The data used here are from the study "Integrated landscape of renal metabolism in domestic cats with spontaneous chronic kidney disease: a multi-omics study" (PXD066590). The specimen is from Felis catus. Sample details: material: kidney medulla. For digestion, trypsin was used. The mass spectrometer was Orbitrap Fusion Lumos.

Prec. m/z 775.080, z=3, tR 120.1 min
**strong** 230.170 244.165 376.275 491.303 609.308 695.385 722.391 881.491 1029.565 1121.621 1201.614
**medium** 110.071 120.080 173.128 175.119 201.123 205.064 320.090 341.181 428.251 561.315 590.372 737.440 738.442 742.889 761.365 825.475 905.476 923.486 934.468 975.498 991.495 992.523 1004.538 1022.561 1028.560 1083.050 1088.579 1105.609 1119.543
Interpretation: [TMT6plex]-SYELPDGQVITIGNERFR (good, 90%)
Modifications: a TMT 6/10/11-plex tag on the N-terminus
Calculated monoisotopic mass: 2322.2171 Da
Explained intensity: 35%
Bonds covered: 8 of 17
Neutral mass: 2322.218 Da
Residues the ladder does not order: S1-E3, P5-D6, T11-F17
Marked peaks:
- 120.080: imm. F
- 175.119: y1
- 230.170: intact tag
- 609.308: b3
- 695.385: y12++
- 722.391: b4
- 761.365: y6-NH3
- 934.468: b6
- 975.498: y8-NH3
- 991.495: b7
- 992.523: y8
- 1088.579: y9-NH3
- 1105.609: y9
- 1119.543: b8